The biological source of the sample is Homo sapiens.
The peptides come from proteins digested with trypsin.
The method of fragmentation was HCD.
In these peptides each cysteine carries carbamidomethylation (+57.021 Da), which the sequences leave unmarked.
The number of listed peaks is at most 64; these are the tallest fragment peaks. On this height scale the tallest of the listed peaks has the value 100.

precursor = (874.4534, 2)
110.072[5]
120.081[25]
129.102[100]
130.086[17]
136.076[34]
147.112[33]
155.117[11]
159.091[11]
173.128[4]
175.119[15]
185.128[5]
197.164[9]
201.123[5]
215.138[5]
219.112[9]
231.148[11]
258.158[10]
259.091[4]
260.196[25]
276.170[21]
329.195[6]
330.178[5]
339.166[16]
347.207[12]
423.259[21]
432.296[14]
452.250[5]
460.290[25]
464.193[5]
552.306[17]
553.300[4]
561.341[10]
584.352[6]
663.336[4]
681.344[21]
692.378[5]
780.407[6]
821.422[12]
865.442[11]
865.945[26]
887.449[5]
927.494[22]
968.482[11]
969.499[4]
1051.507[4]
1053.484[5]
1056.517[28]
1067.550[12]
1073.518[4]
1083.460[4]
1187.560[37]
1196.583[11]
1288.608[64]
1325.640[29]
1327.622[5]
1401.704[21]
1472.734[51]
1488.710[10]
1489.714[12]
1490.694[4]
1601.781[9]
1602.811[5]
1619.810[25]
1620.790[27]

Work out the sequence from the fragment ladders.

The precursor sits at m/z 874.4534 with charge 2+, so the neutral mass is 1746.892 Da.

y series read C-terminus first; origin at water plus a proton (19.018):
y1 147.112: +128.094 = K
y2 260.196: +113.084 = L/I
y3 423.259: +163.063 = Y
y4 552.306: +129.047 = E
y5 681.344: +129.038 = E
y6 780.407: +99.063 = V
y7 927.494: +147.087 = F
y8 1056.517: +129.023 = E
y9 1187.560: +131.043 = M
y10 1288.608: +101.048 = T
y11 1401.704: +113.096 = L/I
y12 1472.734: +71.030 = A
y13 1619.810: +147.076 = F
Step from the final y ion to the whole peptide (MH+): 128.09 = K

Beginning at a proton (1.007), read the b ions from the N-terminus:
b2 276.170: +275.163 = a gap that fits F + K (order open)
b3 347.207: +71.037 = A
b4 460.290: +113.083 = L/I
b5 561.341: +101.051 = T
b6 692.378: +131.037 = M
b7 821.422: +129.044 = E
b8 968.482: +147.060 = F
b9 1067.550: +99.068 = V
b10 1196.583: +129.033 = E
b11 1325.640: +129.057 = E
b12 1488.710: +163.070 = Y
b13 1601.781: +113.071 = L/I
(MH+ - H2O) less the final b ion: 128.11 = K

For the matched peptide, KFALTMEFVEEYLK, the calculated mass is 1746.890 Da. The ladders do not distinguish L from I.

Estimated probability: 99%
Fragment ions: 129.102 = y1-H2O, 1288.608 = y10, 1472.734 = y12, 1187.560 = y9, 136.076 = Imm-Y, 147.112 = y1, 1325.640 = b11, 1056.517 = y8, 865.945 = prec-NH3^2, 260.196 = y2, 1619.810 = y13, 460.290 = b4, 120.081 = Imm-F, 927.494 = y7, 423.259 = y3, 1401.704 = y11, 681.344 = y5, 276.170 = b2, 552.306 = y4, 130.086 = y1-NH3, 432.296 = a4, 1067.550 = b9, 821.422 = b7, 347.207 = b3, 1489.714 = b12 13C, 865.442 = prec-H2O^2, 968.482 = b8, 1196.583 = b10, 1488.710 = b12, 561.341 = b5, 258.158 = b2-H2O, 1601.781 = b13, 219.112 = internal-FA, 329.195 = b3-H2O, 780.407 = y6, 330.178 = b3-NH3, 692.378 = b6, 185.128 = internal-AL, 215.138 = internal-LT, 259.091 = internal-EE, 663.336 = b11^2